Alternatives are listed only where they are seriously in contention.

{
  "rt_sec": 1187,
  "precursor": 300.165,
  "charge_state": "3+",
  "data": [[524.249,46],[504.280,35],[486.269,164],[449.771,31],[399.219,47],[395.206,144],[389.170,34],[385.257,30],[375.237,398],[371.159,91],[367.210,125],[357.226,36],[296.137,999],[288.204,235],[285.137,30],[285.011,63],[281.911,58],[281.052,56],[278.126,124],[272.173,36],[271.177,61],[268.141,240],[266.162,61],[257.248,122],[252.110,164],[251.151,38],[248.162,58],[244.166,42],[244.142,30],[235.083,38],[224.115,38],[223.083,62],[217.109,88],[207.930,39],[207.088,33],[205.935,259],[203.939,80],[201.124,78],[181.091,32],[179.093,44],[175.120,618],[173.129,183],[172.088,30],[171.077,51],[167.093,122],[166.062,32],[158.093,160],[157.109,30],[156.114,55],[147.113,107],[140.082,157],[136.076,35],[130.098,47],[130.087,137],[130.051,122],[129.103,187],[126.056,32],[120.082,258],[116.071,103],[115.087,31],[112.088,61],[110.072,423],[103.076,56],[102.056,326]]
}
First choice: TH(cam)VESLR 65% / (cam)-THVESLR 25%
The peaks do not settle the modification site.
Taxon: Equus caballus
Annotated peaks (best match): b2 (296.137), y1 (175.120), imm(H) (110.072), y3 (375.237), imm(E) (102.056), a2 (268.141), y2 (288.204), int SL-CO (173.129), y4-H2O (486.269), y1-NH3 (158.093), b3 (395.206), a3 (367.210), b2-H2O (278.126), int SL (201.124), y2-NH3 (271.177), imm(R-NH3) (112.088), y6++ (399.219), b4 (524.249), y3-H2O (357.226), y4 (504.280), y1-H2O (157.109)

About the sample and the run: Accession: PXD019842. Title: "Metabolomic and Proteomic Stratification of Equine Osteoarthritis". The sample material stems from Equus caballus. Conditions of this sample: material: synovial fluid; extract: ProteoMiner depleted. The protein sample was treated with trypsin for digestion. The peptides were measured on Q Exactive.